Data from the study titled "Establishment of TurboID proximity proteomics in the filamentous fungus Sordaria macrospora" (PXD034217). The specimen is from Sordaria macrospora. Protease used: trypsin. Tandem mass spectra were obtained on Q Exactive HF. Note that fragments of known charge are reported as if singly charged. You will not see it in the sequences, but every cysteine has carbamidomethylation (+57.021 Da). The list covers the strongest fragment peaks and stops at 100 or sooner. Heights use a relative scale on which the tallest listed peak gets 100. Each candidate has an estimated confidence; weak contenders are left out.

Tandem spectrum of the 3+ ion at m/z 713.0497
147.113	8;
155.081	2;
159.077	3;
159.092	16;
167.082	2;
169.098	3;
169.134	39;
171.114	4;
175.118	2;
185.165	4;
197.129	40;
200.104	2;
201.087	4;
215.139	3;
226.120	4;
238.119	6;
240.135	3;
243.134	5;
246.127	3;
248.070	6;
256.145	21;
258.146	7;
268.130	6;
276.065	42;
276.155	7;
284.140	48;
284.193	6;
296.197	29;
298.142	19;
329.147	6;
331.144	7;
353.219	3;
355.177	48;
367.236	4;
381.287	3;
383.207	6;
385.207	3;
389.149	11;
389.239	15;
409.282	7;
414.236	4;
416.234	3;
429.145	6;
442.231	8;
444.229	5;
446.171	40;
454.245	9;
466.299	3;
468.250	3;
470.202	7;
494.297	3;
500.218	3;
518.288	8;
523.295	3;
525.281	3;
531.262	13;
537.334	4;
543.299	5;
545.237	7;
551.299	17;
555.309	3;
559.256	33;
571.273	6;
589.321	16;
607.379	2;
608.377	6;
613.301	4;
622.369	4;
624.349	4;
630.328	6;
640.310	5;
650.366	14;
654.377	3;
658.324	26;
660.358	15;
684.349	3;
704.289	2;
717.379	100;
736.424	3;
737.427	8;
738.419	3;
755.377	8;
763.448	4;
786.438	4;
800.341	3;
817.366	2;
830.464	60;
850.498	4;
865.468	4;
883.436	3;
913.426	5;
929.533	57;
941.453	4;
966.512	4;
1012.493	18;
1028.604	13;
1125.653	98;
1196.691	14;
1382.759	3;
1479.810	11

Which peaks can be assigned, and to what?
147.113 is y1 +K; 276.155 is y2 +E; 389.239 is y3 +L; 518.288 is y4 +E; 589.321 is y5 +A; 660.358 is y6 +A; 717.379 is y7 +G; 830.464 is y8 +L; 929.533 is y9 +V; 1028.604 is y10 +V; 1125.653 is y11 +P; 1196.691 is y12 +A; 1382.759 is y13 +W; 1479.810 is y14 +P; 276.065 is b2 +DC; 389.149 is b3 +L; 446.171 is b4 +G; 559.256 is b5 +I; 658.324 is b6 +V; 755.377 is b7 +P; 941.453 is b8 +W; 1012.493 is b9 +A; 258.146 is y2-H2O; 640.310 is b6-H2O; 248.070 is a2; 531.262 is a5; 630.328 is a6; 169.098 is internal-AP; 169.134 is internal-VP-CO; 171.114 is internal-LG; 197.129 is internal-VP; 200.104 is internal-GAA; 201.087 is internal-AE; 215.139 is internal-EL-CO; 243.134 is internal-EL; 256.145 is internal-PW-CO; 284.140 is internal-PW; 296.197 is internal-PVV; 329.147 is internal-GAAE; 331.144 is internal-CLG; 355.177 is internal-PWA; 367.236 is internal-GIVP; 383.207 is internal-VPW; 385.207 is internal-AAEL; 409.282 is internal-PVVL; 444.229 is internal-CLGI; 454.245 is internal-VPWA; 551.299 is internal-PWAPV; 650.366 is internal-PWAPVV; 159.092 is immonium W

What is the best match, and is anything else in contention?
DCLGIVPWAPVVLGAAELEK (0.99)

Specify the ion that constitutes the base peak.
m/z: 717.379 | Ion: y7 | Description: the last 7 residues (GAAELEK), charge 1+